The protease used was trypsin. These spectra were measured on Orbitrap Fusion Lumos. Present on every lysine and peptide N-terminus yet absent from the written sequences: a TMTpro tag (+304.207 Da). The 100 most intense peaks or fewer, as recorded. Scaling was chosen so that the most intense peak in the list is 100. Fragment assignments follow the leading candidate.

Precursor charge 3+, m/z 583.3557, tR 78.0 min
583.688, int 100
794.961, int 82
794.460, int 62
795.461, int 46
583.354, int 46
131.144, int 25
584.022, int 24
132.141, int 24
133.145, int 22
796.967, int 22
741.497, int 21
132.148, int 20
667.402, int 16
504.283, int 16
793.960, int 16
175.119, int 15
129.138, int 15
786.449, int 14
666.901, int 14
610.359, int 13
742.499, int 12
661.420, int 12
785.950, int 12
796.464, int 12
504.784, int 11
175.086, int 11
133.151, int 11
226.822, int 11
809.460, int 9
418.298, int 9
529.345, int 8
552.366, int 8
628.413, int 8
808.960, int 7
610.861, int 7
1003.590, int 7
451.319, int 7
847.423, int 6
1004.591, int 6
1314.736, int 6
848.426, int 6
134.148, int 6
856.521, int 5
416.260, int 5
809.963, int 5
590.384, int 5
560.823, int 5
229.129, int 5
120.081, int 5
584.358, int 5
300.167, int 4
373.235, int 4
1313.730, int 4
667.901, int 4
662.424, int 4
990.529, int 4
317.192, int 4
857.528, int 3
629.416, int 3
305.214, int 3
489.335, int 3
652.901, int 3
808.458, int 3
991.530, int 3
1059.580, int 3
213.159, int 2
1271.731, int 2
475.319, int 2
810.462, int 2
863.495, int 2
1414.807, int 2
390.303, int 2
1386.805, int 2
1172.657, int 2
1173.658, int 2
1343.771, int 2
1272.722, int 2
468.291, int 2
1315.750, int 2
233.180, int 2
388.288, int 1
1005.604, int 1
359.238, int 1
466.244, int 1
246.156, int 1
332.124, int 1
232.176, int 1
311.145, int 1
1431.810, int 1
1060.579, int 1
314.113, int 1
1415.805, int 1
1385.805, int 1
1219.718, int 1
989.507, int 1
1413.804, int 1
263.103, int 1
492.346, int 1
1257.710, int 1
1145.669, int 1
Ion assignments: 175.119 -> y1 +R; 246.156 -> y2 +A; 317.192 -> y3 +A; 416.260 -> y4 +V; 529.345 -> y5 +L; 628.413 -> y6 +V; 741.497 -> y7 +L; 856.521 -> y8 +D; 1003.590 -> y9 +F; 418.298 -> b1 +I; 475.319 -> b2 +G; 373.235 -> b4^2 +NR; 504.283 -> b6^2 +FD; 560.823 -> b7^2 +L; 1219.718 -> b8 +V; 610.359 -> b8^2; 666.901 -> b9^2 +L; 229.129 -> y2-17; 300.167 -> y3-17; 1313.730 -> y12-17; 990.529 -> b6-17; 390.303 -> a1; 583.354 -> precursor^3; 120.081 -> imm. F; 305.214 -> whole tag; 129.138 -> reporter; 131.144 -> reporter; 132.141 -> reporter; 132.148 -> reporter; 133.145 -> reporter; 133.151 -> reporter; 134.148 -> reporter; 504.784 -> b6^2 iso1; 610.861 -> b8^2 iso1; 629.416 -> y6 iso1; 667.402 -> b9^2 iso1; 667.901 -> b9^2 iso2; 742.499 -> y7 iso1; 857.528 -> y8 iso1; 991.530 -> b6-17 iso1; 1004.591 -> y9 iso1; 1005.604 -> y9 iso2; 1314.736 -> y12-17 iso1; 1315.750 -> y12-17 iso2
Possible identities:
#1 IGNRFDLVLVAAR, almost certain, 99%
Mods: only the fixed ones | Precursor mass error: +1.3 ppm | Explained intensity: 43% | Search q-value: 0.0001